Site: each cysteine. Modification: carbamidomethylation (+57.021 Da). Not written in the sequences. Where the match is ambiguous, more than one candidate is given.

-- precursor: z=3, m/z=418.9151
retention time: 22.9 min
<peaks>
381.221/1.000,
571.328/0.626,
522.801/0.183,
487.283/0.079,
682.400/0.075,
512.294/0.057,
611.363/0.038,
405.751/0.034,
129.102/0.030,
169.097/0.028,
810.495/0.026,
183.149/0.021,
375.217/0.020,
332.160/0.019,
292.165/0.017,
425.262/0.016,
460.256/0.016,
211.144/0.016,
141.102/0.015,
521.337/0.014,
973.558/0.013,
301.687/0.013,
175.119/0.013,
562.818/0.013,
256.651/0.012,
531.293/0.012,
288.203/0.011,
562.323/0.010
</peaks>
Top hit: IPAYKAVSHLR
Confidence in the match: secure, 99%
PTMs: none
Calculated monoisotopic mass: 1253.7244 Da
Assignments:
| m/z | ion |
|---|---|
| 381.221 | y10+++ |
| 571.328 | y10++ |
| 522.801 | y9++ |
| 487.283 | y8++ |
| 682.400 | y6 |
| 512.294 | y4 |
| 611.363 | y5 |
| 405.751 | y7++ |
| 169.097 | int. PA |
| 810.495 | y7 |
| 183.149 | a2 |
| 332.160 | int. PAY |
| 292.165 | int. YK |
| 425.262 | y3 |
| 460.256 | int. PAYK |
| 211.144 | b2 |
| 141.102 | int. PA-CO |
| 973.558 | y8 |
| 175.119 | y1 |
| 562.818 | y10-NH3++ |
| 256.651 | y4++ |
| 531.293 | int. PAYKA |
| 288.203 | y2 |
| 562.323 | y10-H2O++ |

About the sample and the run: The sample: run type: standard. MS2 fragmentation method: HCD. Origin: chemical peptide synthesis.